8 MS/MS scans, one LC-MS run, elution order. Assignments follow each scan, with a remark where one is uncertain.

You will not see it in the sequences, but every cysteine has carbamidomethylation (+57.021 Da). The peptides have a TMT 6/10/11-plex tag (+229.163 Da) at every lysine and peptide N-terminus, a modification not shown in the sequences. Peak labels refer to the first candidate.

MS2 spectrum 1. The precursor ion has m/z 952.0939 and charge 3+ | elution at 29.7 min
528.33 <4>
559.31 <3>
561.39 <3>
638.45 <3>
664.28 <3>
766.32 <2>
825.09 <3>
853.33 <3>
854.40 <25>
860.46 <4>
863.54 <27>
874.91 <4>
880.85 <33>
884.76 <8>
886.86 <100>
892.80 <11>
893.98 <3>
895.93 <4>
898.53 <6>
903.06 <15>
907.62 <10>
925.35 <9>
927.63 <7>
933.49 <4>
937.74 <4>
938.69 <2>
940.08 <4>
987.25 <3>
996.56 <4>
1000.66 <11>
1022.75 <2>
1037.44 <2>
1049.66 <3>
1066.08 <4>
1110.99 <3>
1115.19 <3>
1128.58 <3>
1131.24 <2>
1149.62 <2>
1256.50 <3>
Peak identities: 638.45 -> y6, 863.54 -> y8, 1000.66 -> y9, 1128.58 -> y10, 825.09 -> y15²⁺, 860.46 -> y16²⁺, 895.93 -> y17²⁺, 1115.19 -> y21²⁺, 886.86 -> y17-H2O²⁺, 987.25 -> y19-H3PO4²⁺, 1022.75 -> y20-H3PO4²⁺, 1066.08 -> y21-H3PO4²⁺, 1149.62 -> y22-H3PO4²⁺, 528.33 -> b3-H3PO4, 853.33 -> b6-H3PO4, 933.49 -> b6-H2O, 1037.44 -> b8-H3PO4, 1131.24 -> b20-H3PO4²⁺
Peptide call: TQS(ph)SAS(ph)LAASYAAQQHPQAAASYR
Assignment confidence: long shot, 35%
Competing matches: TQS(ph)S(ph)ASLAASYAAQQHPQAAASYR (long shot, 30%); T(ph)QSSAS(ph)LAASYAAQQHPQAAASYR (long shot, 10%); TQSS(ph)AS(ph)LAASYAAQQHPQAAASYR (long shot, 10%)
The site of the modification is ambiguous.
Neutral mass: 2853.260 Da

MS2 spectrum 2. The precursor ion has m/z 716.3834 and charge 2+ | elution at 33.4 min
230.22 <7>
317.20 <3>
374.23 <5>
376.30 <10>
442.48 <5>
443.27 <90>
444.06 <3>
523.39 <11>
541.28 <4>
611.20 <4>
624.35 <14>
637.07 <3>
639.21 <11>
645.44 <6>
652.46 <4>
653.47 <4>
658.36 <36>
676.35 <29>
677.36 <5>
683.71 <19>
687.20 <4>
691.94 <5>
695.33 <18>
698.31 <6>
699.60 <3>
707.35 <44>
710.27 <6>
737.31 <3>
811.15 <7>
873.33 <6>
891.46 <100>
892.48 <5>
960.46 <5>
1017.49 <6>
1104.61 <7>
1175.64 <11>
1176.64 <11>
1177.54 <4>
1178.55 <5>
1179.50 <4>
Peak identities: 376.30 -> y1, 523.39 -> y2, 624.35 -> y3, 695.33 -> y4, 891.46 -> y6, 317.20 -> b1, 374.23 -> b2, 541.28 -> b3, 737.31 -> b5, 960.46 -> y7-H3PO4, 1017.49 -> y8-H3PO4, 443.27 -> b3-H3PO4, 639.21 -> b5-H3PO4, 710.27 -> b6-H3PO4, 707.35 -> prec-H2O²⁺, 892.48 -> y6 M+1
Peptide call: SGS(ph)PVATFK
Assignment confidence: near certain, 99%
Competing matches: none close
Formula: C56[13C]8H105N12[15N]2O20P
Monoisotopic mass: 1430.7576 Da
Share of listed intensity explained: 63%
Neutral mass: 1430.752 Da

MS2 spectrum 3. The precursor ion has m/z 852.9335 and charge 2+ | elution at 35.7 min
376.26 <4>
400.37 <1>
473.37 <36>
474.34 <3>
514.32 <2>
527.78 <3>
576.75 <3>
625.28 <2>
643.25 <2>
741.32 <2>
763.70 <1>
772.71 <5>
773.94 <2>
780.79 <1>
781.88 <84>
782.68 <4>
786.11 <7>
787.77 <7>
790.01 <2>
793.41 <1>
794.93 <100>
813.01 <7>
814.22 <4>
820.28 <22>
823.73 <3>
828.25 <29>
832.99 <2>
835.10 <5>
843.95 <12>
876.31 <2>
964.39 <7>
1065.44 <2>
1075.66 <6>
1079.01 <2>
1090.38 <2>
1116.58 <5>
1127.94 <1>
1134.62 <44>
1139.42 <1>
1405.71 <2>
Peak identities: 376.26 -> y1, 473.37 -> y2, 741.32 -> y4, 964.39 -> b7, 1065.44 -> b8, 643.25 -> y4-H3PO4, 1134.62 -> b9-H3PO4, 843.95 -> prec-H2O²⁺, 474.34 -> y2 M+1
Peptide call: GLNSSFETS(ph)PK
Assignment confidence: near certain, 98%
Competing matches: none close
Formula: C66[13C]8H120N15[15N]2O26P
Monoisotopic mass: 1703.8537 Da
Share of listed intensity explained: 26%
Neutral mass: 1703.852 Da

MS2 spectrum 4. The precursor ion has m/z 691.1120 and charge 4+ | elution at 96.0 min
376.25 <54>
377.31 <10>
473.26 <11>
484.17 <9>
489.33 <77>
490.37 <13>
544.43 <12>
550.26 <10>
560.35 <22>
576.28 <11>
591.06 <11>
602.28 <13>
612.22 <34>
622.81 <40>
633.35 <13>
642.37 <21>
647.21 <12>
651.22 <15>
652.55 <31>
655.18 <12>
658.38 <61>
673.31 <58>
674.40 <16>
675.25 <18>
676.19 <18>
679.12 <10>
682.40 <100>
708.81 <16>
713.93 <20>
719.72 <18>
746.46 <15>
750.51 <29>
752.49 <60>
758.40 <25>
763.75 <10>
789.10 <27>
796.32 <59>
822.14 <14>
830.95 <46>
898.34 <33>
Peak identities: 376.25 -> y1, 489.33 -> y2, 602.28 -> y3, 544.43 -> y8²⁺, 750.51 -> y12²⁺, 796.32 -> b5, 675.25 -> b10²⁺, 789.10 -> b13-H3PO4²⁺, 377.31 -> y1 M+1, 490.37 -> y2 M+1
Peptide call: QEPVITDSYSGST(ph)PSITSLIK
Assignment confidence: long shot, 35%
Competing matches: QEPVITDSYSGS(ph)TPSITSLIK (long shot, 20%); QEPVITDSYSGSTPSITS(ph)LIK (long shot, 10%); QEPVITDSYS(ph)GSTPSITSLIK (long shot, 5%)
The site of the modification is ambiguous.
Neutral mass: 2760.419 Da

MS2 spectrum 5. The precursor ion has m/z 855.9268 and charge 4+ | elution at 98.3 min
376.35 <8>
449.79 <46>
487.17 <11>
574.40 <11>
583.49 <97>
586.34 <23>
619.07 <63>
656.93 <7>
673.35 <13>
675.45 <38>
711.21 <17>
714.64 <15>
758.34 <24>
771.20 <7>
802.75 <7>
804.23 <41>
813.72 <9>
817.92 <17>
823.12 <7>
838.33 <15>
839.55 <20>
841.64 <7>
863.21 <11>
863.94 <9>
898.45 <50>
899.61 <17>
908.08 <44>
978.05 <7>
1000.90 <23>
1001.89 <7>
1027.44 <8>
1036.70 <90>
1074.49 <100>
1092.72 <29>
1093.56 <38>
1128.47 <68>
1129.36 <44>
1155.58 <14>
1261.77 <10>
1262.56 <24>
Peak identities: 376.35 -> y1, 586.34 -> y3, 673.35 -> y4, 898.45 -> y6, 449.79 -> y6²⁺, 583.49 -> y9²⁺, 619.07 -> y10²⁺, 675.45 -> y11²⁺, 711.21 -> y12²⁺, 804.23 -> y13²⁺, 839.55 -> y14²⁺, 908.08 -> b15²⁺, 1000.90 -> b16²⁺, 1036.70 -> b17²⁺, 1092.72 -> b18²⁺, 1128.47 -> b19²⁺, 1262.56 -> b22²⁺, 863.21 -> b14-H2O²⁺, 1027.44 -> b17-H2O²⁺, 1261.77 -> b23-H3PO4²⁺, 899.61 -> y6 M+1
Peptide call: SGEVDATS(ph)DQEESVAWALAPAVPQSPLK
Assignment confidence: toss-up, 45%
Competing matches: SGEVDAT(ph)SDQEESVAWALAPAVPQSPLK (long shot, 30%); S(ph)GEVDATSDQEESVAWALAPAVPQSPLK (long shot, 5%); SGEVDATSDQEES(ph)VAWALAPAVPQSPLK (long shot, 5%)
The site of the modification is ambiguous.
Neutral mass: 3419.678 Da

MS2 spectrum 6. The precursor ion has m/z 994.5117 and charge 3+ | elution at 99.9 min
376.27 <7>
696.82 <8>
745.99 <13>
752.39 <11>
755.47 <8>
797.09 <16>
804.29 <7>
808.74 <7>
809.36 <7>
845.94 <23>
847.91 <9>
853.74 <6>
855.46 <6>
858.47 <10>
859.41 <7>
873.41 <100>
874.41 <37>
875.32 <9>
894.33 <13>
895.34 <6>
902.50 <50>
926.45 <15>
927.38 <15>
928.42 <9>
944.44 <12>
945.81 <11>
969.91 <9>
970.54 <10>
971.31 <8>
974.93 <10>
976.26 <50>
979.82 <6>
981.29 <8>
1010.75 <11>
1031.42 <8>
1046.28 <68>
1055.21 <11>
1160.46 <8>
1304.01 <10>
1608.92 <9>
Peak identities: 376.27 -> y1, 873.41 -> y6, 944.44 -> y7, 1031.42 -> y8, 1160.46 -> y9, 804.29 -> b13²⁺, 976.26 -> b16²⁺, 1055.21 -> b18²⁺, 1304.01 -> b23²⁺, 855.46 -> y6-H2O, 926.45 -> y7-H2O, 745.99 -> b12-H2O²⁺, 755.47 -> b13-H3PO4²⁺, 845.94 -> b14-H2O²⁺, 902.50 -> b15-H2O²⁺, 1046.28 -> b18-H2O²⁺, 874.41 -> y6 M+1
Peptide call: T(ph)PPS(ph)VGPPSVTVVTLESAPSALEK
Assignment confidence: likely, 70%
Competing matches: T(ph)PPSVGPPS(ph)VTVVTLESAPSALEK (long shot, 5%)
The site of the modification is ambiguous.
Neutral mass: 2980.513 Da

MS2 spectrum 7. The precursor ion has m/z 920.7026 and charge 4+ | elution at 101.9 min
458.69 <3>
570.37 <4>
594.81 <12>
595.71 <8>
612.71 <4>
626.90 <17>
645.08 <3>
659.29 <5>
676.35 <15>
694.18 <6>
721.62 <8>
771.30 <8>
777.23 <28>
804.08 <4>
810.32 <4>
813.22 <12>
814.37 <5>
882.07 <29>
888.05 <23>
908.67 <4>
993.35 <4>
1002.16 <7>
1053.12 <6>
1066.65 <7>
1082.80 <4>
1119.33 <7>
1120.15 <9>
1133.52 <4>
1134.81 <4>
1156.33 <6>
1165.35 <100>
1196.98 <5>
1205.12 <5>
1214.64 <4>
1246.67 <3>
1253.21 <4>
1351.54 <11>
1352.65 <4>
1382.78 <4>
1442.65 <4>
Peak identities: 458.69 -> y8²⁺, 908.67 -> y17²⁺, 1165.35 -> y22²⁺, 777.23 -> y22³⁺, 1214.64 -> y23²⁺, 813.22 -> b4, 1351.54 -> b10, 676.35 -> b10²⁺, 626.90 -> b9²⁺ or b3, 814.37 -> b4 M+1, 1352.65 -> b10 M+1
Peptide call: S(ph)MVWPGDGLVPDTAEPHVAPSPTLPSTEDVIR
Assignment confidence: very likely, 90%
Competing matches: none close
Formula: C157[13C]4H253N39[15N]O54PS
Monoisotopic mass: 3678.7844 Da
Share of listed intensity explained: 50%
Neutral mass: 3678.781 Da

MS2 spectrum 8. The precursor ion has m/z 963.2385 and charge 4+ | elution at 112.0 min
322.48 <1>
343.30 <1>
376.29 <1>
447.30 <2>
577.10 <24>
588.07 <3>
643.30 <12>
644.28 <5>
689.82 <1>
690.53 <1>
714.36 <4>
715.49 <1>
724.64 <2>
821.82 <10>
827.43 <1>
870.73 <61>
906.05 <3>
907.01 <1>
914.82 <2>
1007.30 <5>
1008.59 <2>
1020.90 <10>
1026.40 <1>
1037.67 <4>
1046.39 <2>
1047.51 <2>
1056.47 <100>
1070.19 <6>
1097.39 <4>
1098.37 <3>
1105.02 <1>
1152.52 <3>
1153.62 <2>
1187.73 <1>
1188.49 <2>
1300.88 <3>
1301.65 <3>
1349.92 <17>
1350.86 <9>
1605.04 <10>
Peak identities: 643.30 -> y4, 714.36 -> y5, 827.43 -> y6, 1152.52 -> y9, 577.10 -> y9²⁺, 870.73 -> y14²⁺, 906.05 -> y15²⁺, 1020.90 -> b16²⁺, 1056.47 -> b17²⁺, 1349.92 -> b22²⁺, 1037.67 -> y8-H2O, 724.64 -> y12-H3PO4²⁺, 914.82 -> b15-H3PO4²⁺, 1007.30 -> b17-H3PO4²⁺, 1300.88 -> b22-H3PO4²⁺, 821.82 -> y13²⁺ or y14-H3PO4²⁺, 644.28 -> y4 M+1, 715.49 -> y5 M+1, 1153.62 -> y9 M+1
Peptide call: IPPMLS(ph)PVHVQDSTDLAPPS(ph)PEPPMLAPVAK
Assignment confidence: likely, 75%
Competing matches: IPPMLSPVHVQDS(ph)TDLAPPS(ph)PEPPMLAPVAK (long shot, 15%); IPPMLSPVHVQDST(ph)DLAPPS(ph)PEPPMLAPVAK (long shot, 5%)
The site of the modification is ambiguous.
Neutral mass: 3848.925 Da

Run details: organism=Homo sapiens. Sample details: strain: HEK293T; material: cells; extract: phosphopeptide enrichment (Fe-NTA); fraction: 6. Protein digestion was performed with trypsin. Mass spectrometer Orbitrap Fusion Lumos, fragmentation CID. Expect fragment mass errors of up to 0.5 m/z.